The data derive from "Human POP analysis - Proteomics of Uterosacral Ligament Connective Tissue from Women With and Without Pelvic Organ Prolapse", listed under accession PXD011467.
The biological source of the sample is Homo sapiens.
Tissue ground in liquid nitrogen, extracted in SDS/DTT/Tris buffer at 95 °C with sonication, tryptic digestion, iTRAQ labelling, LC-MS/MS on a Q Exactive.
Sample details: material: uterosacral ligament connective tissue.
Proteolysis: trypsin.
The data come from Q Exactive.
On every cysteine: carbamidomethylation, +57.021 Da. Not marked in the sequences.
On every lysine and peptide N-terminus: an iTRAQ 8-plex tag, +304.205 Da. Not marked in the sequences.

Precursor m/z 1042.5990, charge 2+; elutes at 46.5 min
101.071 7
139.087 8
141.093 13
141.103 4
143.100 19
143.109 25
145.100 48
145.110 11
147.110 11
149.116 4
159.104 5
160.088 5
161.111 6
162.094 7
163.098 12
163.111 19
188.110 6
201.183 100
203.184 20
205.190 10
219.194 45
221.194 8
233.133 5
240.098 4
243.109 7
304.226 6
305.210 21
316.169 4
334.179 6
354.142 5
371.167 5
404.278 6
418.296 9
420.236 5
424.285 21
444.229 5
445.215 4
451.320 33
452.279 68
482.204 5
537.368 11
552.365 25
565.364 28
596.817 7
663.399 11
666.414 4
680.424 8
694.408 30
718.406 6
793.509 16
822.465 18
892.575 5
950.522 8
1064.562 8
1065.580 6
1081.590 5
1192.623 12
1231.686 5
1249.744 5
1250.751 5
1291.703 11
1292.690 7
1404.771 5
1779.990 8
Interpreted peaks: 101.071 = immonium Q, 305.210 = cleaved tag, 371.167 = internal-QQN, 424.285 = a1+, 451.320 = y1+, 452.279 = b1+, 537.368 = a2+, 552.365 = y2+, 565.364 = b2+, 663.399 = y3-NH3+, 666.414 = a3+, 680.424 = y3+, 694.408 = b3+, 793.509 = y4+, 822.465 = b4+, 892.575 = y5+, 950.522 = b5+, 1064.562 = b6+, 1192.623 = b7+, 1291.703 = b8+, 1404.771 = b9+
ID: FLEQQNQVLQTK, very high, 99%
Modified residues: only the fixed ones; Precursor mass error: -2.5 ppm; Matched intensity: 41%; Bond coverage: 11 of 11; Neutral mass: 2083.183 Da